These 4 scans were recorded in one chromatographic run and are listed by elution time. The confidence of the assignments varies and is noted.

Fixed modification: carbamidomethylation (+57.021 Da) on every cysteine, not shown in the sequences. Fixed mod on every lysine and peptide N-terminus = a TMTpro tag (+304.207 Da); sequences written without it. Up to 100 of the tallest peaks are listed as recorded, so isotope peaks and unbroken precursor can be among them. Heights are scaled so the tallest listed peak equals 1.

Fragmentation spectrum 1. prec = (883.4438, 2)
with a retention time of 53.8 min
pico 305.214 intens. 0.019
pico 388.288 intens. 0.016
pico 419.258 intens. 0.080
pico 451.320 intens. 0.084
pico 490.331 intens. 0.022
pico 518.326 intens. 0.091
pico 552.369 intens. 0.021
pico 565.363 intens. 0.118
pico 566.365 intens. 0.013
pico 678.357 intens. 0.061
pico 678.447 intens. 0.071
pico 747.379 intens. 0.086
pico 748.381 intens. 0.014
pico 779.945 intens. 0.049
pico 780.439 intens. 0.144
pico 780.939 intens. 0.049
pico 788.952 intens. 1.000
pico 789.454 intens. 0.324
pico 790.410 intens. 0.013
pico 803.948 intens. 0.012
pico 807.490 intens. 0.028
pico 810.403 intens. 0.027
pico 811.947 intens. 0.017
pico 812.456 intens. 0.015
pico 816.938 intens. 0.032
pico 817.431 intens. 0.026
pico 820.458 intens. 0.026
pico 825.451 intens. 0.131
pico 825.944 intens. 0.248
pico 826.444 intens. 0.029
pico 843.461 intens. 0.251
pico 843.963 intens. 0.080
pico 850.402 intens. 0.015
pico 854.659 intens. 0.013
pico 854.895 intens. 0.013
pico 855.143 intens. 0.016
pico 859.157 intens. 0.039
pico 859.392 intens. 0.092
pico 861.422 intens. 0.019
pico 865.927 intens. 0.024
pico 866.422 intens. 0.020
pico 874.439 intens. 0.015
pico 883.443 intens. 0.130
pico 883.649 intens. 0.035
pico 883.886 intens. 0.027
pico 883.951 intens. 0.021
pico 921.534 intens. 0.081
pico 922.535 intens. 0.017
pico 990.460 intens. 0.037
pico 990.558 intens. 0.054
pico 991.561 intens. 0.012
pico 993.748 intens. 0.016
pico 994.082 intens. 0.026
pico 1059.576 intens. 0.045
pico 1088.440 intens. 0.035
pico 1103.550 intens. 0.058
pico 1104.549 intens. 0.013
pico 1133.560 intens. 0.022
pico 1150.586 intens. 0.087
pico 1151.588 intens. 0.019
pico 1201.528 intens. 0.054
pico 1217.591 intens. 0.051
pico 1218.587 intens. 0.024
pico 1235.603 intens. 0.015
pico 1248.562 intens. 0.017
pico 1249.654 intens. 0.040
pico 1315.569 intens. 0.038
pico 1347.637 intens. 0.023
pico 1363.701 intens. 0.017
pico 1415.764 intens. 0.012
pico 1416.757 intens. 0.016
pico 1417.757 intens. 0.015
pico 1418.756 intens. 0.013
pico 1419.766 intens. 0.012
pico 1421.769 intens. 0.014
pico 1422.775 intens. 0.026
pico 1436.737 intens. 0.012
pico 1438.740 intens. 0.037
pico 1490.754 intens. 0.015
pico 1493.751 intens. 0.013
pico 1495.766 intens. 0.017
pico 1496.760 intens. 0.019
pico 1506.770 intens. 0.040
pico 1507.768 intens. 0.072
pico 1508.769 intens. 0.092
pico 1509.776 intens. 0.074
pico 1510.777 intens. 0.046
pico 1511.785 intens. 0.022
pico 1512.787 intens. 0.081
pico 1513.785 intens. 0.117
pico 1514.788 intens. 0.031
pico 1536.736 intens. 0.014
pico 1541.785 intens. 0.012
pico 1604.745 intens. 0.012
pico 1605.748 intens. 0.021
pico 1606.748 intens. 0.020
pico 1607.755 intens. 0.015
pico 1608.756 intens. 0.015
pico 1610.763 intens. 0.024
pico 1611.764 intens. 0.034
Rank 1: NVCS[+79.9663]NEINK [99%]
Formula: C58[13C]14H123N16[15N]4O26PS | Residues whose order the peaks leave open: none
Assigned peaks: 883.44 precursor++ | 565.36 y2 | 518.33 b2 | 1150.59 y7-H3PO4 | 747.38 b4-H3PO4 | 451.32 y1 | 921.53 y5 | 419.26 b1 | 678.45 y3 | 678.36 b3 | 1103.55 b7-H3PO4 | 990.56 y6-H3PO4 | 1201.53 b7 | 1217.59 b8-H3PO4 | 1249.65 y8-H3PO4 | 1315.57 b8 | 990.46 b6-H3PO4 | 1088.44 b6 | 807.49 y4 | 1218.59 b8-H3PO4 isotope | 1347.64 y8 | 490.33 a2 | 883.95 precursor++ isotope | 861.42 b5-H3PO4 | 1151.59 y7-H3PO4 isotope | 305.21 cleaved tag | 1248.56 y7 | 922.54 y5 isotope | 874.44 precursor-H2O++ | 748.38 b4-H3PO4 isotope | 566.37 y2 isotope | 1104.55 b7-H3PO4 isotope | 991.56 y6-H3PO4 isotope

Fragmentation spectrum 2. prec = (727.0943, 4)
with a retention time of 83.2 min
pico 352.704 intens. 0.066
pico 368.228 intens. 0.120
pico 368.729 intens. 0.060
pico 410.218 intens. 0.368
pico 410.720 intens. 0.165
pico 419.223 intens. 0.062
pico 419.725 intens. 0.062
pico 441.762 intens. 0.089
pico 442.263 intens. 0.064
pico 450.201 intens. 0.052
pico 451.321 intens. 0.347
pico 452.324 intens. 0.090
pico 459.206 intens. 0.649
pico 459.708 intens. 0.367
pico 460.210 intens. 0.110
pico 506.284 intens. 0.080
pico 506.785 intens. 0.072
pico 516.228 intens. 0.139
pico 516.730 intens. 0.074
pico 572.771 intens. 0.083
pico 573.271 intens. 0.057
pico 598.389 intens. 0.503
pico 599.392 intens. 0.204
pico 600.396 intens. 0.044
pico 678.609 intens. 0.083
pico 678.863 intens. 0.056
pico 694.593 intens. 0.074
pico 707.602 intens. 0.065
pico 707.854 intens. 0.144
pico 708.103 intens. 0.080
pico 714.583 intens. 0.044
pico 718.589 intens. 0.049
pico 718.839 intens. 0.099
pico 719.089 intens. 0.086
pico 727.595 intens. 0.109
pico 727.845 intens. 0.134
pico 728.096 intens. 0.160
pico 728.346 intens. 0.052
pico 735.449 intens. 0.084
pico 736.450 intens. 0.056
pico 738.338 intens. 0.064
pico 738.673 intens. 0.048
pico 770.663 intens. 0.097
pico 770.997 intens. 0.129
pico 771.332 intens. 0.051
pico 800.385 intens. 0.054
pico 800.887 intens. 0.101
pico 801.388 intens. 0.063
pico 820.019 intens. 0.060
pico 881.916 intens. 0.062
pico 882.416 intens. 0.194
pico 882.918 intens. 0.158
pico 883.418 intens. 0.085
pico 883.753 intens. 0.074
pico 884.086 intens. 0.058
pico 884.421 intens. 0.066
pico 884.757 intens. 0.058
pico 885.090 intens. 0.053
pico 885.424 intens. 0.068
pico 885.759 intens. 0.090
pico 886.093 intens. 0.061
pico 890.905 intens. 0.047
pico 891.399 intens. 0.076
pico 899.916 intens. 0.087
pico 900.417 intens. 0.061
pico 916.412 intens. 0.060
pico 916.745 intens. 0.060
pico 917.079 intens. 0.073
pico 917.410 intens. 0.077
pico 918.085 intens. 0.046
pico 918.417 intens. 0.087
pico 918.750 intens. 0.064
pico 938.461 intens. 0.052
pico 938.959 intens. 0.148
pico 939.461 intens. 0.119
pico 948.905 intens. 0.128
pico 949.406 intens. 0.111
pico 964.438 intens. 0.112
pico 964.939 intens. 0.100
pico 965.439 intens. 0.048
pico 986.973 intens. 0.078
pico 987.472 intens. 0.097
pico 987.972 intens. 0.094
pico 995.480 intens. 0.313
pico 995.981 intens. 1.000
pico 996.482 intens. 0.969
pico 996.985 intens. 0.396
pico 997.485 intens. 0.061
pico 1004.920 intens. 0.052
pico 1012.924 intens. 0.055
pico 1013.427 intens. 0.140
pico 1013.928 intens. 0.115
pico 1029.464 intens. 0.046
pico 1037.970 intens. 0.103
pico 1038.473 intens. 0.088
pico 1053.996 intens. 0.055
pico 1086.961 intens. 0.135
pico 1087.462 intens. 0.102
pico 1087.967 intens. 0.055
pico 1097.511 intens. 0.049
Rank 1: SRS[+79.9663]SNNIYTNEEDEFHFK [65%]; alternatively S[+79.9663]RSSNNIYTNEEDEFHFK [20%]; alternatively SRSS[+79.9663]NNIYTNEEDEFHFK [10%]
The fragments leave the site open.
Assigned peaks for the leading candidate: 598.39 y2 | 451.32 y1 | 995.48 y13++ | 599.39 y2 isotope | 368.23 y3++ | 800.89 y10++ isotope | 987.47 y13-NH3++ isotope | 987.97 y13-NH3++ 2nd isotope | 452.32 y1 isotope | 441.76 y4++ | 735.45 y3 | 506.28 y5++ | 986.97 y13-NH3++ | 506.79 y5++ isotope | 352.70 b4-H3PO4++ | 442.26 y4++ isotope | 801.39 y10++ 2nd isotope | 881.92 y11++ | 368.73 y3++ isotope | 736.45 y3 isotope | 800.39 y10++ | 450.20 b5-NH3++ | 938.46 y12++ | 600.40 y2 2nd isotope

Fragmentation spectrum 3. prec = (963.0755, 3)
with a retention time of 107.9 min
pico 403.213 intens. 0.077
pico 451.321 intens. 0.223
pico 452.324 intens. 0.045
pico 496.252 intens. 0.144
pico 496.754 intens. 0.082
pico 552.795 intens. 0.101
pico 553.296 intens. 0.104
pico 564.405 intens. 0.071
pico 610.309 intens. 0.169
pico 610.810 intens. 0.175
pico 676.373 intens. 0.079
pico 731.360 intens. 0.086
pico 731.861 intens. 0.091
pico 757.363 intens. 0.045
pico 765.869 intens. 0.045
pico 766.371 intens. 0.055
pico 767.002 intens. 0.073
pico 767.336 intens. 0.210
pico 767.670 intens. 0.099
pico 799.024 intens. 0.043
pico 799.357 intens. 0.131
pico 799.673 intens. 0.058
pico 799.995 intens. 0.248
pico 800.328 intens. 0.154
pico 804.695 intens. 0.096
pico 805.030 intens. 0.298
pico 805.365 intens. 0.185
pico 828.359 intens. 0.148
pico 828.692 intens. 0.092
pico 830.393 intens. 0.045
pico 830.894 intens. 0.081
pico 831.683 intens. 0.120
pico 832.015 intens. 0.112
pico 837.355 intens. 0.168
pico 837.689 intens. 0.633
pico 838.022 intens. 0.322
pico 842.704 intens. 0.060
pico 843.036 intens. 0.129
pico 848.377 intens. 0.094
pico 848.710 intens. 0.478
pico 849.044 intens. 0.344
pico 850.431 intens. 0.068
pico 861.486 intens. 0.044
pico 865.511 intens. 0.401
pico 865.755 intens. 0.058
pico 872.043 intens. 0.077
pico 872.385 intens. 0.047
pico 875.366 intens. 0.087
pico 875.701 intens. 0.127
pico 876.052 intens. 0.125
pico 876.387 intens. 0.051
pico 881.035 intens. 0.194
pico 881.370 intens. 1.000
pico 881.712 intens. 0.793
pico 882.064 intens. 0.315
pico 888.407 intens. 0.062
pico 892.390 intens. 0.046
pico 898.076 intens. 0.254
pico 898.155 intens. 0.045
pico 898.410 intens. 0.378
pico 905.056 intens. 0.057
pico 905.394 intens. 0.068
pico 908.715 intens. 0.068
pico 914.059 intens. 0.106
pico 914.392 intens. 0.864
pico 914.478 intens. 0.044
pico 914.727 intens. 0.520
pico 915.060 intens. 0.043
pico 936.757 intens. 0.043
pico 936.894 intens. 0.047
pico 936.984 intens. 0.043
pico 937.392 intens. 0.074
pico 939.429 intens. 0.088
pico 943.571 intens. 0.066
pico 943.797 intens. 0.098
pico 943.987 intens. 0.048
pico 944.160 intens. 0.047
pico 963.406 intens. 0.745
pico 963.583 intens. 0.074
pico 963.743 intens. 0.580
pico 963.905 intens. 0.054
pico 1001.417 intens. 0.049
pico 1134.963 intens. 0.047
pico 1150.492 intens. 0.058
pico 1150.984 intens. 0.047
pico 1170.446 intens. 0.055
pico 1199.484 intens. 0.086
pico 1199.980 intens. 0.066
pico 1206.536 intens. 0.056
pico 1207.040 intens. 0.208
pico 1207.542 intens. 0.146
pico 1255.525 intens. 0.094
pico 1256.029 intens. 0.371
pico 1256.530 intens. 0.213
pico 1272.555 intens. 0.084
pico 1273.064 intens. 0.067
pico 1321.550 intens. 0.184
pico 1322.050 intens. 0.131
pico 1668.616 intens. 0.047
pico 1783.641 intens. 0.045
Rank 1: SFHEWIDNQS[+79.9663]EDEEHEIMVE [90%]
Formula: C115[13C]7H177N28[15N]2O47PS | Residues whose order the peaks leave open: S1-H3, N8-Q9, S10-D12, H15-I17, M18-E20
Assigned peaks: 610.81 b7++ isotope | 610.31 b7++ | 496.25 b5++ | 553.30 b6++ isotope | 552.80 b6++ | 1255.53 b17++ | 731.86 b9++ isotope | 731.36 b9++ | 496.75 b5++ isotope | 830.89 b11-H3PO4++ isotope | 676.37 b3 | 403.21 b4++ | 937.39 b12++ isotope | 1206.54 b17-H3PO4++ | 766.37 b10-H3PO4++ isotope | 1001.42 b13++ | 1668.62 y13 | 936.89 b12++ | 757.36 y6 | 765.87 b10-H3PO4++ | 1783.64 y14 | 830.39 b11-H3PO4++

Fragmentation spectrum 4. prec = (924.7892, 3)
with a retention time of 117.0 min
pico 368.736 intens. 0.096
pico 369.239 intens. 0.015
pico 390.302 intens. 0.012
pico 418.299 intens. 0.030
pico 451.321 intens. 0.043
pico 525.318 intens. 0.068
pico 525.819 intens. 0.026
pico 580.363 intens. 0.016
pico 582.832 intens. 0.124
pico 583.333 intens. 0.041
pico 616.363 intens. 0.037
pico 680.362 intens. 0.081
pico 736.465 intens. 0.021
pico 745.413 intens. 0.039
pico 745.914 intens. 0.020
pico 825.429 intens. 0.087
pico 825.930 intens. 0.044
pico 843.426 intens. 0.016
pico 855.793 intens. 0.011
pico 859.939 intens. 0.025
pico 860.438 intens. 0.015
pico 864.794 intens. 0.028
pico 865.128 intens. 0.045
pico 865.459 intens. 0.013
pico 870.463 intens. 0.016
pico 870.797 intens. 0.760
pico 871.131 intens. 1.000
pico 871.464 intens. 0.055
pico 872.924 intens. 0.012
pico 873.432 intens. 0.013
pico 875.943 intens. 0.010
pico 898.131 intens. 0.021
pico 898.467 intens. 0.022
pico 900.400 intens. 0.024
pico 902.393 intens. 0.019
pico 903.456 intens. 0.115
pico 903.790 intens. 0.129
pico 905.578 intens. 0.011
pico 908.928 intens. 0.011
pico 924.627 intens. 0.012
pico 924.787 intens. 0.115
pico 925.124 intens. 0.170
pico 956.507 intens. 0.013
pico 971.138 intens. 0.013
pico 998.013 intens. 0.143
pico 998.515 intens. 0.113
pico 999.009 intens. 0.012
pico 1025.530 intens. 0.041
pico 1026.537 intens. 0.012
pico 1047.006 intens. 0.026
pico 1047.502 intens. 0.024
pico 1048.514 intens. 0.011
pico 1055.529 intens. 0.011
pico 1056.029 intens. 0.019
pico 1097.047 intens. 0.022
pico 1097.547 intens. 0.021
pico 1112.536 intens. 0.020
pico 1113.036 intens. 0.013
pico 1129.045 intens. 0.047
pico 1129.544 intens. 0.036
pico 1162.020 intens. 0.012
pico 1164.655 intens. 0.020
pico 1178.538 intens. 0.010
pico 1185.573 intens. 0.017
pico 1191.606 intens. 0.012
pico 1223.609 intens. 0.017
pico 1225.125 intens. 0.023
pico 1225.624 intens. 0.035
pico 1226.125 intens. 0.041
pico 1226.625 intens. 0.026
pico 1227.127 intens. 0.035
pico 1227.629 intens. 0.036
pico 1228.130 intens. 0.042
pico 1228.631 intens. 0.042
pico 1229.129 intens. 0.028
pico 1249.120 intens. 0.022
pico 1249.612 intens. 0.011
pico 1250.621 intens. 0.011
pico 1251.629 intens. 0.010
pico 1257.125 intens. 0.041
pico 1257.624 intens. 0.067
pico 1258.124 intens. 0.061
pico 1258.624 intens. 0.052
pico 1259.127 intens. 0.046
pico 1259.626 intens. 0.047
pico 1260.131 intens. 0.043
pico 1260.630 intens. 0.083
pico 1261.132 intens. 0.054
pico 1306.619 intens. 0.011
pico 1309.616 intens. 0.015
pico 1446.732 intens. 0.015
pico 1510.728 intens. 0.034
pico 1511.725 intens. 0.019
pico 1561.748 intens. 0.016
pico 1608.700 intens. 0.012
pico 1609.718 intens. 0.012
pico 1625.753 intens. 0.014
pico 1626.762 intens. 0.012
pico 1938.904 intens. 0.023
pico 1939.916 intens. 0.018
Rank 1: IM[+15.9949]DYLS[+79.9663]CPLDDVVDREK [99%]
Formula: C104[13C]14H193N24[15N]4O41PS2 | Residues whose order the peaks leave open: M2-D3, P8-D10, V12-D14
Assigned peaks: 925.12 precursor+++ isotope | 998.01 y14-H3PO4++ | 903.79 precursor-CH4SO+++ isotope | 582.83 y7++ | 903.46 precursor-CH4SO+++ | 924.79 precursor+++ | 998.52 y14-H3PO4++ isotope | 368.74 y3++ | 825.43 y11++ | 680.36 b3 | 525.32 y6++ | 1129.05 y16-H3PO4++ | 825.93 y11++ isotope | 451.32 y1 | 583.33 y7++ isotope | 1025.53 b6-H3PO4 | 745.41 y10++ | 616.36 b3-CH4SO | 1129.54 y16-H3PO4++ isotope | 1510.73 b10-H3PO4 | 418.30 b1 | 1047.01 y14++ | 525.82 y6++ isotope | 859.94 y12-H3PO4++ | 1047.50 y14++ isotope | 1938.90 b14-H3PO4 | 736.47 y3 | 1112.54 b16-H3PO4++ | 1164.66 y7 | 745.91 y10++ isotope | 1056.03 y15-H3PO4++ isotope | 1511.73 b10-H3PO4 isotope | 1939.92 b14-H3PO4 isotope | 1185.57 b7-H3PO4 | 843.43 b4 | 580.36 y2 | 369.24 y3++ isotope | 860.44 y12-H3PO4++ isotope | 1625.75 b11-H3PO4 | 956.51 b5 | 1113.04 b16-H3PO4++ isotope | 999.01 y14-H3PO4++ 2nd isotope | 390.30 a1 | 1608.70 b10 | 1626.76 b11-H3PO4 isotope | 1026.54 b6-H3PO4 isotope | 1055.53 y15-H3PO4++ | 908.93 y12++

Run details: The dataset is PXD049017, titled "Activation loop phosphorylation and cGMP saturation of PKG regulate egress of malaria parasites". In terms of species, the sample is from Plasmodium falciparum 3D7. Conditions of this sample: strain: 3D7; material: schizonts; treatment: compound 2 for 2 h then washout for 15 min; extract: phosphopeptides (SMOAC TiO2 and Fe-NTA), high pH reversed-phase fraction; tmt mix: PKG-GFP control, pkg T695A and pkg T695E lines (rapamycin treated), 3 biological x 2 technical replicates; fraction: 4. Protein digestion was performed with trypsin. Acquisition details: instrument Orbitrap Eclipse, fragmentation CID.